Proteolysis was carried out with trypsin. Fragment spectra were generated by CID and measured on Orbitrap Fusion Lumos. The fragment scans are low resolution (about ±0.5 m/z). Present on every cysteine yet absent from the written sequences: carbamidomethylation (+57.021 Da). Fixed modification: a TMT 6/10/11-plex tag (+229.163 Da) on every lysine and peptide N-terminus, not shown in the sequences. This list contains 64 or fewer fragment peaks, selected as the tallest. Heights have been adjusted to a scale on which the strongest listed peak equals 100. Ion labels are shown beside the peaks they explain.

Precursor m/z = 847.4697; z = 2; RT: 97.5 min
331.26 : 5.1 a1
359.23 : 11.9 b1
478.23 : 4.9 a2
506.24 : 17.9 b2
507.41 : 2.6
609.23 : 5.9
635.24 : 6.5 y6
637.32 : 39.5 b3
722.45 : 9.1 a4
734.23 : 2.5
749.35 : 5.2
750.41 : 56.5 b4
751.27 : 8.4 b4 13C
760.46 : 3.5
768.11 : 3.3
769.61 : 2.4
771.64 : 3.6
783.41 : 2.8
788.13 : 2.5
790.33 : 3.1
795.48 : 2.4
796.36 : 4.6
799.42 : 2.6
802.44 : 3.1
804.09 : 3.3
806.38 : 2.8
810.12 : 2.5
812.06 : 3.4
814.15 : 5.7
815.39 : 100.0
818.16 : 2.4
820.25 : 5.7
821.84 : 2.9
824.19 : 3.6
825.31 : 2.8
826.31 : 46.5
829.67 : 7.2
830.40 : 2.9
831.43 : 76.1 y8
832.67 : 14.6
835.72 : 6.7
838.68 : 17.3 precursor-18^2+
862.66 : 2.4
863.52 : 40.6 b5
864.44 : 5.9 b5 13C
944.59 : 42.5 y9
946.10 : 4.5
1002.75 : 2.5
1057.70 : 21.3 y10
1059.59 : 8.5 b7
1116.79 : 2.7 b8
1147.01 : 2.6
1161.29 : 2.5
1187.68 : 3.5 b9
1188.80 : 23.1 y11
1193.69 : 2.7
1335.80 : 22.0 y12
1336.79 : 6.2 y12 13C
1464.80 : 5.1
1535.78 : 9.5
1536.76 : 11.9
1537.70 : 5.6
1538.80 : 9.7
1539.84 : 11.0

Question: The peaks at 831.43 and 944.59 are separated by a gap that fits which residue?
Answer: They sit 113.16 apart, and that matches leucine or isoleucine (L/I) (residue mass 113.08).

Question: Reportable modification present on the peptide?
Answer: Nope.

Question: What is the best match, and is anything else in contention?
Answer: EFMILPVGAANFR (prob. 0.99)

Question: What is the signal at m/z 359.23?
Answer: m/z 359.23 is assigned as b1, that is, the first residue (E), charge 1+.

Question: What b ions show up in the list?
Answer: b1, b2, b3, b4, b5, b7, b8 and b9.

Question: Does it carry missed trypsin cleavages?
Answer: No, none.

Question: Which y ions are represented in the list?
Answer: y6, y8, y9, y10, y11 and y12.